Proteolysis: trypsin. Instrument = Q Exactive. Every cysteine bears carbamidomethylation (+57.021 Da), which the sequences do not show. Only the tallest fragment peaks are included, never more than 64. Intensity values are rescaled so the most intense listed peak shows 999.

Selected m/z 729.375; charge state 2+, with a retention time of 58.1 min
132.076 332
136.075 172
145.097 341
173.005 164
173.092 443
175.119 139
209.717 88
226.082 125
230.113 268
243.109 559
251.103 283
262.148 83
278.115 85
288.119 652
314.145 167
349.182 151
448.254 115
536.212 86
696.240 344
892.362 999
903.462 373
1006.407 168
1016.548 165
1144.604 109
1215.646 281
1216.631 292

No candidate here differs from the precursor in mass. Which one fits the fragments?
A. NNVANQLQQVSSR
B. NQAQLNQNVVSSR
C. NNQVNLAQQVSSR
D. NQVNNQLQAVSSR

It's B: NQAQLNQNVVSSR. Matched b and y ions: 4 for A, 10 for B, 4 for C and 6 for D.

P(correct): 99%
Assigned peaks: 175.119 y1, 226.082 b2-17, 243.109 b2, 262.148 y2, 314.145 b3, 349.182 y3, 448.254 y4, 903.462 y8, 1016.548 y9, 1144.604 y10, 1215.646 y11